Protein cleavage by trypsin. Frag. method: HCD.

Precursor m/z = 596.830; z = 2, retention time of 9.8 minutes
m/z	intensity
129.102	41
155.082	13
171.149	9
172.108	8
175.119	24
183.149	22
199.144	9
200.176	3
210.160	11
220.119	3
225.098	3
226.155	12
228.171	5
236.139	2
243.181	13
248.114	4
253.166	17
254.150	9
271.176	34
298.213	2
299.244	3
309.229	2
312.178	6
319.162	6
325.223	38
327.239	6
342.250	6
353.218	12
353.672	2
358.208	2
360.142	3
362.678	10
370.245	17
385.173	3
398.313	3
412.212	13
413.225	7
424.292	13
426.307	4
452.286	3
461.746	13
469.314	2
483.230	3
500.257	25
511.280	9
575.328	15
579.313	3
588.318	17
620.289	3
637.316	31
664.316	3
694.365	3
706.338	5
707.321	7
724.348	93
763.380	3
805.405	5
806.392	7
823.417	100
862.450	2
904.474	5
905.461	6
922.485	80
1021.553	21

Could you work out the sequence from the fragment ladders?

Precursor m/z = 596.830, charge = 2+, neutral mass = 1191.645 Da.

Start at 19.018 (water plus a proton) and follow the y series from the C-terminus:
y1 175.119: +156.101 = R
y2 312.178: +137.059 = H
y3 413.225: +101.047 = T
y4 500.257: +87.032 = S
y5 637.316: +137.059 = H
y6 724.348: +87.032 = S
y7 823.417: +99.069 = V
y8 922.485: +99.068 = V
y9 1021.553: +99.068 = V
The gap from the last y ion to the whole peptide (MH+) is 171.10, which corresponds to K with the terminal +43.01

b series, N-terminal residue first, counted from a proton (1.007):
b1 172.108: +171.101 = K with the terminal +43.01
b2 271.176: +99.068 = V
b3 370.245: +99.069 = V
b4 469.314: +99.069 = V

The peptide that matches is [Carbamyl]-KVVVSHSTHR, with a calculated mass of 1191.647 Da.

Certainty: 99%
Peak assignments:
m/z 175.119: y1
m/z 312.178: y2
m/z 413.225: y3
m/z 500.257: y4
m/z 637.316: y5
m/z 319.162: y5++
m/z 724.348: y6
m/z 362.678: y6++
m/z 823.417: y7
m/z 412.212: y7++
m/z 922.485: y8
m/z 461.746: y8++
m/z 1021.553: y9
m/z 511.280: y9++
m/z 172.108: b1
m/z 271.176: b2
m/z 370.245: b3
m/z 469.314: b4
m/z 483.230: y4-NH3
m/z 620.289: y5-NH3
m/z 706.338: y6-H2O
m/z 707.321: y6-NH3
m/z 353.672: y6-H2O++
m/z 805.405: y7-H2O
m/z 806.392: y7-NH3
m/z 904.474: y8-H2O
m/z 905.461: y8-NH3
m/z 253.166: b2-H2O
m/z 254.150: b2-NH3
m/z 353.218: b3-NH3
m/z 452.286: b4-NH3
m/z 243.181: a2
m/z 342.250: a3
m/z 588.318: prec-NH3++
m/z 171.149: int VV-CO
m/z 199.144: int VV
m/z 225.098: int SH
m/z 298.213: int VVV